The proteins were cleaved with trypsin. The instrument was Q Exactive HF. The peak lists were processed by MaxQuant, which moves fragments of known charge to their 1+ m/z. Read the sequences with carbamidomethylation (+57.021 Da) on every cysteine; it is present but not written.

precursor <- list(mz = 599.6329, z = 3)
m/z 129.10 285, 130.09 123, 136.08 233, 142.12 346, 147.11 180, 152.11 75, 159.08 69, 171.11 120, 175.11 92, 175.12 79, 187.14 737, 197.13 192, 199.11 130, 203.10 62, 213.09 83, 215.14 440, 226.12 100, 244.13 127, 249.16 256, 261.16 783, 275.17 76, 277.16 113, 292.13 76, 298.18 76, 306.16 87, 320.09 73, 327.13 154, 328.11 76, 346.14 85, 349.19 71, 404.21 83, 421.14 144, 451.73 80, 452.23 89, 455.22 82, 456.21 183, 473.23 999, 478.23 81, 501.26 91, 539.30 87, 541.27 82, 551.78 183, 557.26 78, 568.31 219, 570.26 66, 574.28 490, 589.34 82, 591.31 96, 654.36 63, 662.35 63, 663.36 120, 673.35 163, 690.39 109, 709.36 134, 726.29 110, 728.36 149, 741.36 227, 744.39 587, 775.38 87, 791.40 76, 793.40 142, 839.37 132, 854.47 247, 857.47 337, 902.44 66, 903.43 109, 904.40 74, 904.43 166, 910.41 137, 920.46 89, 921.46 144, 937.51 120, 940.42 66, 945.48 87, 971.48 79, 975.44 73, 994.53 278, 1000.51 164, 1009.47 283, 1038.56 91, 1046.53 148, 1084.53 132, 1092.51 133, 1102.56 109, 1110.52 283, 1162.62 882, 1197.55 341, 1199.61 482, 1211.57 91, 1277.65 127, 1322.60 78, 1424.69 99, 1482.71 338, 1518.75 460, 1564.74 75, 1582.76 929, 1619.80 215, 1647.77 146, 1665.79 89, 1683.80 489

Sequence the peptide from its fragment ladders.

A precursor at m/z 599.6329 with charge 3+ means a neutral mass of 1795.877 Da.

From a start of water plus a proton (19.018), the y ions read from the C-terminal end:
y1 147.11: +128.09 = K
y2 261.16: +114.05 = N
y4 473.23: +212.07 = a gap that could be D + P
y5 574.28: +101.05 = T
y6 673.35: +99.07 = V
y7 744.39: +71.04 = A
y8 857.47: +113.08 = L/I
y9 994.53: +137.06 = H
y11 1162.62: +168.09 = a gap that could be A + P
y12 1277.65: +115.03 = D
y13 1424.69: +147.04 = M(+15.99)
y15 1582.76: +158.07 = a gap that could be A + S, or G + T
y16 1683.80: +101.04 = T
Final y -> MH+: 113.08 = L/I

The b-ion series, read from the N-terminus, with a start of 1.007 (one proton):
b2 215.14: +214.13 = a gap that could be L/I + T
b ion 940.42: +725.28 = a gap (residues unknown)

From these steps alone: LT[gap 158.07]M(+15.99)D[gap 168.09]HLAVT[gap 212.07]NK. I and L are not distinguished.

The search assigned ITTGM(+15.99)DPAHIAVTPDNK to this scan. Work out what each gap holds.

TG accounts for the 158.07 gap (calc. 158.069).
PA accounts for the 168.09 gap (calc. 168.090).
PD accounts for the 212.07 gap (calc. 212.080).
The whole peptide comes to 1795.877 Da, against 1795.877 measured.

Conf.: 0.99
Fragment assignments: 147.11 (y1), 261.16 (y2), 473.23 (y4), 574.28 (y5), 673.35 (y6), 744.39 (y7), 857.47 (y8), 994.53 (y9), 1162.62 (y11), 1277.65 (y12), 1424.69 (y13), 1582.76 (y15), 1683.80 (y16), 215.14 (b2), 940.42 (b9), 129.10 (y1-H2O), 130.09 (y1-NH3), 244.13 (y2-NH3), 455.22 (y4-H2O), 456.21 (y4-NH3), 557.26 (y5-NH3), 1518.75 (y15-CH4SO), 1564.74 (y15-H2O), 1619.80 (y16-CH4SO), 1665.79 (y16-H2O), 197.13 (b2-H2O), 298.18 (b3-H2O), 187.14 (a2), 159.08 (internal-TG), 171.11 (internal-AV), 175.11 (internal-TT-CO), 199.11 (internal-TP), 203.10 (internal-TT), 213.09 (internal-DP), 306.16 (internal-PAH), 320.09 (internal-GM(+15.99)D), 327.13 (internal-PDN), 421.14 (internal-TGM(+15.99)D), 589.34 (internal-PAHIAV)